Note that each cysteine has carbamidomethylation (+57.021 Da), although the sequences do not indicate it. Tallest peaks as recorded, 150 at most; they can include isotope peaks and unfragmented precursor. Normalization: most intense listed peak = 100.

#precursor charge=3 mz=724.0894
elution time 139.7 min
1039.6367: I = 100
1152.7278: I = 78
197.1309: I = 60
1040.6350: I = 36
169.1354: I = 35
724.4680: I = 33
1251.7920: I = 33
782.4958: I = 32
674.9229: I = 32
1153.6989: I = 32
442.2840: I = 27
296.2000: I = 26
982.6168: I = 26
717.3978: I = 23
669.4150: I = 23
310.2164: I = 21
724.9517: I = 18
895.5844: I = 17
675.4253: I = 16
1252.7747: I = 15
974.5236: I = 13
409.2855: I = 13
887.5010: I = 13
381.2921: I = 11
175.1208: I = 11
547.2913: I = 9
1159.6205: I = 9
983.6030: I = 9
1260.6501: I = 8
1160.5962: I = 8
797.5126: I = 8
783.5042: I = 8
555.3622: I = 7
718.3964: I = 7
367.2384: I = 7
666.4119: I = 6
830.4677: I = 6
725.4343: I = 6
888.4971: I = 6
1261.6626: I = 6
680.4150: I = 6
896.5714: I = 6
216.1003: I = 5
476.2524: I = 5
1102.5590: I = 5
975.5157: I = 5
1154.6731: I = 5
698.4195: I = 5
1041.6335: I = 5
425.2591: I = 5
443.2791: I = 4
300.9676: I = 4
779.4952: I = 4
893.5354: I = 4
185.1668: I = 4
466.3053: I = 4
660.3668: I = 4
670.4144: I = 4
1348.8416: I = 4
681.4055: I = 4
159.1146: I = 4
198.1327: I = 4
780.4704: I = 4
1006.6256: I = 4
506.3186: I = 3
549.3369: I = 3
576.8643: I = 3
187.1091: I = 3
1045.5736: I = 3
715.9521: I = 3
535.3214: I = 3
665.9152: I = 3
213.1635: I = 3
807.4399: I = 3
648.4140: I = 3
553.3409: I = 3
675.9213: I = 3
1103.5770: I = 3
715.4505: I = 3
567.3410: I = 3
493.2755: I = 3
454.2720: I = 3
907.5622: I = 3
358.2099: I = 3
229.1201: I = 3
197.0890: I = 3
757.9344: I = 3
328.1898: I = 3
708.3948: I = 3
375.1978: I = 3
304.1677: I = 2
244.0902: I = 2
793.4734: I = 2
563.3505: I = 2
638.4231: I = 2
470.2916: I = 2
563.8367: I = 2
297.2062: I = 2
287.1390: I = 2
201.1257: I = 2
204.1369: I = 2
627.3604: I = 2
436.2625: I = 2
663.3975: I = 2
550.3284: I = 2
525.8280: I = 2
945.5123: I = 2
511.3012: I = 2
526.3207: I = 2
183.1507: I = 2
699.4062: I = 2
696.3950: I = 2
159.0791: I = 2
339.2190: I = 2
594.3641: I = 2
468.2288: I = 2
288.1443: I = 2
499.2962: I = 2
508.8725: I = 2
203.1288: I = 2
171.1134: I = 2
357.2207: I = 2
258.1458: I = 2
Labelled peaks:
y1 +R	175.1208
y2 +E	304.1677
y3 +A	375.1978
y4 +T	476.2524
y5 +A	547.2913
y6 +L	660.3668
y7 +G	717.3978
y8 +L	830.4677
y9 +G	887.5010
y10 +S	974.5236
y11 +A	1045.5736
y13 +GG	1159.6205
y14 +T	1260.6501
b2 +SV	187.1091
b3 +K[Carbamyl]	358.2099
b7	698.4195
b10++ +VIT	506.3186
y2-NH3	287.1390
b5-NH3	511.3012
b7-H2O	680.4150
b7-NH3	681.4055
b8-H2O	779.4952
b8-NH3	780.4704
b9-NH3	893.5354
b11-H2O++	525.8280
b11-NH3++	526.3207
a2	159.1146
y7 isotope	718.3964
y9 isotope	888.4971
y14 isotope	1261.6626
Best hit: SVK[Carbamyl]GLVAVITGGASGLGLATAER
ID confidence: favoured
Not ruled out: [Carbamyl]-SVKGLVAVITGGASGLGLATAER - outside chance
Localization is not certain.
Taxon: Homo sapiens
Measured neutral mass: 2169.246 Da

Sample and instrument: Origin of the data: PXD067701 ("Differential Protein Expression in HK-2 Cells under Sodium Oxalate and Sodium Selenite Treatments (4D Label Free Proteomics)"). Sample source (organism): Homo sapiens. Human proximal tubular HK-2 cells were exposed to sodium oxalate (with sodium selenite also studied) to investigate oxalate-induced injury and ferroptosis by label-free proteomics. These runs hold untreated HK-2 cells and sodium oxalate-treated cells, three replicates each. Proteins were subjected to digestion with trypsin. Recorded with HCD fragmentation (instrument: Q Exactive).